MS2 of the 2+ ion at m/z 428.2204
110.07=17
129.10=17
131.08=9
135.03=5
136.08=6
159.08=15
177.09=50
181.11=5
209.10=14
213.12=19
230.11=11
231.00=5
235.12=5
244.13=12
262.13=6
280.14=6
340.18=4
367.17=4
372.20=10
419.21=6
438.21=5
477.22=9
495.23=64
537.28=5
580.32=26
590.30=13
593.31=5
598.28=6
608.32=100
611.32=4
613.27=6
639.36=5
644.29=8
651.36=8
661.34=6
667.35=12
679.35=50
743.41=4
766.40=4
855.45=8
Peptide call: HAASAGLASA
Reliability: confident
Mods: none; Molecular formula: C35H58N12O13; Precursor mass error: +1.9 ppm; Bond coverage: 7 of 9; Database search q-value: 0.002; Source protein: SH3 and multiple ankyrin repeat domains protein 3 (SHANK3, Q9BYB0); Protein positions: 1523-1532; Taxon: Homo sapiens; Neutral mass: 854.426 Da
Ions assigned:
imm H 110.07
y2-18 159.08
y2 177.09
a2 181.11
b2 209.10
y3-18 230.11
b3-18 262.13
b3 280.14
b8^2 340.18
b4 367.17
precursor-18^2 419.21
b5 438.21
b6-18 477.22
b6 495.23
a7 580.32
b7-18 590.30
b7 608.32
a8 651.36
b8-18 661.34
b8 679.35

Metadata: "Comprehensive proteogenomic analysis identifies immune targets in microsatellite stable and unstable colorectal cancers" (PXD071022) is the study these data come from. Biological source: Homo sapiens. Sample details: material: primary tumor tissue (colon); clinical group: colorectal adenocarcinoma; extract: HLA class I peptides (W6/32 immunoprecipitation). Was there a digestion step? No, the peptides were measured without protease treatment. The mass spectrometer was Orbitrap Ascend.